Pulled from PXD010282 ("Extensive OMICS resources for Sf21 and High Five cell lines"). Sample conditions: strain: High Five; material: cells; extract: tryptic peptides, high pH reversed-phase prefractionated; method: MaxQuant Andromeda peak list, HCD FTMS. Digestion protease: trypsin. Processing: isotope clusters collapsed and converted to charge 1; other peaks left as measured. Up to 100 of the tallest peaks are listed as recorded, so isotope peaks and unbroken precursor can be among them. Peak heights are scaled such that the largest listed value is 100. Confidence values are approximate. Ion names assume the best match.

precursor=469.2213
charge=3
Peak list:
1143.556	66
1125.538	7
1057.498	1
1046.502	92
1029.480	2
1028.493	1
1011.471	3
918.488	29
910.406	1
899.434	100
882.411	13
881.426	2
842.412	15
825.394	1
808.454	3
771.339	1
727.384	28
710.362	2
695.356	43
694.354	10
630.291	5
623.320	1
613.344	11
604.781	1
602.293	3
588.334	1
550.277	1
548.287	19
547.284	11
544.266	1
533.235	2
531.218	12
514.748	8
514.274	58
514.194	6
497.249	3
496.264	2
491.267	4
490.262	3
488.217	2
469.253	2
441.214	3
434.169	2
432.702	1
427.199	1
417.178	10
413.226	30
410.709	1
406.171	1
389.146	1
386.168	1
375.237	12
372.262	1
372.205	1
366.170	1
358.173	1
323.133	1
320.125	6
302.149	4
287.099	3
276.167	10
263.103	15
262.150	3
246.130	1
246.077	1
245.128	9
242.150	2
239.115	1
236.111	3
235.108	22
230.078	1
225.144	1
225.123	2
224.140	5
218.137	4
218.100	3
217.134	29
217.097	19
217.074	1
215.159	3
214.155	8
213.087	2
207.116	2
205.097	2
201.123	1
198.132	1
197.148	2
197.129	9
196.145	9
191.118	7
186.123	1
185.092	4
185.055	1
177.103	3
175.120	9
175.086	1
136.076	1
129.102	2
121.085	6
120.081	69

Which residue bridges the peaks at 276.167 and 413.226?
A residue mass of 137.059, that of histidine (H), matches the observed gap of 137.059.

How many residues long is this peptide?
12 residues long.

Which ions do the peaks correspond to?
y1 +R: 175.120
y2 +T: 276.167
y3 +H: 413.226
y3++: 207.116
y4 +T: 514.274
y5 +V: 613.344
y6 +N: 727.384
y7 +D: 842.412
y8 +G: 899.434
y9 +F: 1046.502
y10 +P: 1143.556
b2 +FD: 263.103
y4-H2O: 496.264
y4-NH3: 497.249
y6-NH3: 710.362
y8-H2O: 881.426
y8-NH3: 882.411
y8-H2O++: 441.214
y9-H2O: 1028.493
y9-NH3: 1029.480
y9-H2O++: 514.748
y10-H2O: 1125.538
a2: 235.108
int FG-CO: 177.103
int DP-CO: 185.092
int VT: 201.123
int FG: 205.097
int DP: 213.087
int PF-CO: 217.134
int DN: 230.078
int TH: 239.115
int PF: 245.128
int GDN: 287.099
int PFG: 302.149
int FGD: 320.125
int GDNV: 386.168
int DPFG: 417.178
int FGDN: 434.169
int PFGDN: 531.218
int PFGDNV: 630.291
imm(F): 120.081
imm(F) M+1: 121.085
int PF-CO M+1: 218.137
a2 M+1: 236.111
int PF M+1: 246.130

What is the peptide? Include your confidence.
FDPFGDNVTHTR
Match probability: 99%

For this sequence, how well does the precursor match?
With a calculated m/z of 469.2214, the error comes to -0.1 ppm.